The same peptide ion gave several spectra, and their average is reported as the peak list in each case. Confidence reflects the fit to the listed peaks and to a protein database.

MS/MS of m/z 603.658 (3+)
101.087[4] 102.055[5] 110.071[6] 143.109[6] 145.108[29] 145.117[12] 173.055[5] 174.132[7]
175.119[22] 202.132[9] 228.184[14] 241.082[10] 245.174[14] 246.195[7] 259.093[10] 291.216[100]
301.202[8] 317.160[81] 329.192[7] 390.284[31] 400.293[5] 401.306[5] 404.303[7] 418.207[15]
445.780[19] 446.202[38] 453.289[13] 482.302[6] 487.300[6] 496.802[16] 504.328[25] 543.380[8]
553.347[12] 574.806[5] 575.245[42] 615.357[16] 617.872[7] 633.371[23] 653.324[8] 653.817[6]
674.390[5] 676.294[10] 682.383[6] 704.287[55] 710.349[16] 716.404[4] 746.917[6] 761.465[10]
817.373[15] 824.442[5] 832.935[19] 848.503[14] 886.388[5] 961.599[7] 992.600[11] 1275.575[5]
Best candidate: (+144.10)-GDEEELSK(+144.10)ENVK(+144.10)
Match confidence: 99%
Modified residues: an iTRAQ 4-plex tag on the N-terminus, an iTRAQ 4-plex tag on K8 and an iTRAQ 4-plex tag on K12
Intensity explained: 73%
Protein match: Oxygen-evolving enhancer protein 1-2, chloroplastic (PSBO2, Q9S841)
Protein's organism: Arabidopsis thaliana
Peaks accounted for: y1 = 291.216 | y2 = 390.284 | y3 = 504.328 | y4 = 633.371 | y5(2+) = 453.289 | y6 = 992.600 | y6(2+) = 496.802 | y7(2+) = 553.347 | y8(2+) = 617.872 | y9(2+) = 682.383 | y10(2+) = 746.917 | b1 = 202.132 | b2 = 317.160 | b3 = 446.202 | b4 = 575.245 | b5 = 704.287 | b6 = 817.373 | b9(2+) = 653.324 | b10(2+) = 710.349 | y3-NH3 = 487.300 | y4-H2O = 615.357 | b7-H2O = 886.388 | a3 = 418.207 | a5 = 676.294 | int(EE-H2O) = 241.082 | int(EE) = 259.093 | immonium E = 102.055 | tag ion = 145.108 | b9(2+) 13C = 653.817

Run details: This sample is of Arabidopsis thaliana origin. The peptide ions were fragmented by HCD.